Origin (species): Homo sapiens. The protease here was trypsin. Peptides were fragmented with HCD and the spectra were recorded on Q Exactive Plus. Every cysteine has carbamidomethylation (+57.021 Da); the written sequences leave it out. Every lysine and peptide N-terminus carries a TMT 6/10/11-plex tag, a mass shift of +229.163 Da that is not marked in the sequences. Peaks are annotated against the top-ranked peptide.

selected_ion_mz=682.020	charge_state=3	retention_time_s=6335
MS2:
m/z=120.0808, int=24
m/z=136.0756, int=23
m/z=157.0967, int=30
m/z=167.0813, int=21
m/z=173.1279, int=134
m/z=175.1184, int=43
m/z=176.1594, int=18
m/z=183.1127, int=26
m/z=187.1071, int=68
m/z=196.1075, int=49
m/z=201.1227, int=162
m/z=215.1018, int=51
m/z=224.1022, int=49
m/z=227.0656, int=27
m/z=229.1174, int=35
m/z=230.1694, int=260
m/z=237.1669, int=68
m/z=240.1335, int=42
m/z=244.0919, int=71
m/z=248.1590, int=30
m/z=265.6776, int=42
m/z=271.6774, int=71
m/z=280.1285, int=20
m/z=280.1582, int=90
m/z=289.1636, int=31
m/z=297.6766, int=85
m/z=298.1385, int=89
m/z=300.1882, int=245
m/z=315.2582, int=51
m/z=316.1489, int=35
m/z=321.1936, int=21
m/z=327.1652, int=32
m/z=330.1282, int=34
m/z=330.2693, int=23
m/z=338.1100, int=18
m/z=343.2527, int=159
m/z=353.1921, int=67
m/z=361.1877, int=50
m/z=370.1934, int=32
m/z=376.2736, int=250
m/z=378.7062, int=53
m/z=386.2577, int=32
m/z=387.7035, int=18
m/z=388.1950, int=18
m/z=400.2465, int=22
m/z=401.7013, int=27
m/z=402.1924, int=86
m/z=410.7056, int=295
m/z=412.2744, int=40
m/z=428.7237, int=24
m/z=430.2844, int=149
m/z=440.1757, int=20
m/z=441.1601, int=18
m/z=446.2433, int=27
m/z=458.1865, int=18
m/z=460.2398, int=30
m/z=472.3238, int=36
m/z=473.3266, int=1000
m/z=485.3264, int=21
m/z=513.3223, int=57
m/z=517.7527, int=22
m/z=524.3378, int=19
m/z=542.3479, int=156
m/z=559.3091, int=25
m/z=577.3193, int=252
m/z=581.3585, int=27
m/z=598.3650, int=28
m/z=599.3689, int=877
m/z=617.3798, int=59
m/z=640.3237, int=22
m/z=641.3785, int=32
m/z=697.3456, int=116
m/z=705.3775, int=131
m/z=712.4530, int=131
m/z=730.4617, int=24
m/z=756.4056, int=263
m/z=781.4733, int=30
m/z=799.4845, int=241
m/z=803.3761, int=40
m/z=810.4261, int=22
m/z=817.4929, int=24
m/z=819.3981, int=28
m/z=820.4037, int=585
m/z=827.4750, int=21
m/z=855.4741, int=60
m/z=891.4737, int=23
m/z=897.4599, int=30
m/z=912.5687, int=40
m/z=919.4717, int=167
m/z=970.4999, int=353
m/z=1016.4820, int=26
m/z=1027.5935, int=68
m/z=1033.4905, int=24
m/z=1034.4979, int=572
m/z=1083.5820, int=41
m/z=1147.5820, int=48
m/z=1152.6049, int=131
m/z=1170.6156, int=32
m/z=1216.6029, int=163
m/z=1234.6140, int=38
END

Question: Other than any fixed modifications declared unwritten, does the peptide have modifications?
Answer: Yes. Mods: oxidation on M3 and phosphorylation on S12.

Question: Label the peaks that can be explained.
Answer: 173.13 -> int. LS-CO; 183.11 -> int. LS-H2O; 187.11 -> int. DV-CO; 201.12 -> int. LS; 215.10 -> int. DV; 229.12 -> int. DL; 230.17 -> intact tag; 237.17 -> y2++; 244.09 -> int. QD; 271.68 -> y3-H3PO4++; 298.14 -> int. DLS-H2O; 300.19 -> y4-H3PO4++; 315.26 -> a1; 316.15 -> int. DLS; 330.13 -> int. DVD; 338.11 -> int. LGS[+79.9663]; 343.25 -> b1; 376.27 -> y1; 400.25 -> y6-H3PO4++; 412.27 -> b2-H2O; 430.28 -> b2; 458.19 -> int. QDVD; 473.33 -> y2; 513.32 -> b3-CH4SO; 542.35 -> y3-H3PO4; 559.31 -> b3-H2O; 577.32 -> b3; 599.37 -> y4-H3PO4; 640.32 -> y3; 641.38 -> b4-CH4SO; 697.35 -> y4; 705.38 -> b4; 712.45 -> y5-H3PO4; 756.41 -> b5-CH4SO; 799.48 -> y6-H3PO4; 803.38 -> b5-NH3; 810.43 -> y5; 820.40 -> b5; 855.47 -> b6-CH4SO; 891.47 -> a6; 897.46 -> y6; 912.57 -> y7-H3PO4; 919.47 -> b6; 970.50 -> b7-CH4SO; 1016.48 -> b7-H2O; 1027.59 -> y8-H3PO4; 1034.50 -> b7; 1083.58 -> b8-CH4SO; 1147.58 -> b8; 1170.62 -> b9-CH4SO; 1216.60 -> b9-H2O; 1234.61 -> b9

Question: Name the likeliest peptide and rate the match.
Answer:
1) ISM[+15.9949]QDVDLSLGS[+79.9663]PK, secure, 99%

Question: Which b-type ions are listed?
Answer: b1, b2, b3, b4, b5, b6, b7, b8 and b9.

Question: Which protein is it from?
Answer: Neuroblast differentiation-associated protein AHNAK (AHNAK, Q09666), residues 500 to 513.